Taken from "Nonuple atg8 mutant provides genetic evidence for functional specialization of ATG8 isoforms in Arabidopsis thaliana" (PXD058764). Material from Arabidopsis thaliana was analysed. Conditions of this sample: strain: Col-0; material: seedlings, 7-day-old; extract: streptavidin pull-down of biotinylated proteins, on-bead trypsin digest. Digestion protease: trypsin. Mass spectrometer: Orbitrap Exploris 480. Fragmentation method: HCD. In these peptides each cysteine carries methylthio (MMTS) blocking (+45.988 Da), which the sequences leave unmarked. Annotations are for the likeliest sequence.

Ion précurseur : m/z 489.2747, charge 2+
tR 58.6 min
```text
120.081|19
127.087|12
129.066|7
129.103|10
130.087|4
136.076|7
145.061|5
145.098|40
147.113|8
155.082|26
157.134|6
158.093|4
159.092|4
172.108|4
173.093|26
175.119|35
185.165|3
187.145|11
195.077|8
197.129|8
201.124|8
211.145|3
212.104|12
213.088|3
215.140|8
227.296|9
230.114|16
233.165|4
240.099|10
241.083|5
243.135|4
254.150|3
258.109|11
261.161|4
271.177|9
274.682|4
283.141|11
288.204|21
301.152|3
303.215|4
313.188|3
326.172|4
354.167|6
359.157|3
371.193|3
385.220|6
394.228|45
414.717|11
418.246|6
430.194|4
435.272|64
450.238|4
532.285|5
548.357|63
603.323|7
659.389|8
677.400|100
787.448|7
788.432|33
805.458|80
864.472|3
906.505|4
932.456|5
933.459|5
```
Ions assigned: imm F = 120.081, a2 = 145.098, b2-H2O = 155.082, y1-NH3 = 158.093, b2 = 173.093, y1 = 175.119, internal TQ-H2O = 212.104, internal EI-CO = 215.140, internal TQ = 230.114, internal IF-CO = 233.165, internal QE-H2O = 240.099, internal EI = 243.135, internal QE = 258.109, internal IF = 261.161, y2-NH3 = 271.177, y4^2 = 274.682, b3-H2O = 283.141, y2 = 288.204, b3 = 301.152, internal TQE = 359.157, internal QEI = 371.193, y6-H2O^2 = 394.228, y3-NH3 = 418.246, b4 = 430.194, y3 = 435.272, y4 = 548.357, y5-H2O = 659.389, y5 = 677.400, y6-H2O = 787.448, y6-NH3 = 788.432, y6 = 805.458, y7 = 906.505
Candidate peptides:
1. ATQEIFLR (0.99)
Elemental formula: C44H72N12O13
Mass error: +0.7 ppm
Explained intensity: 79%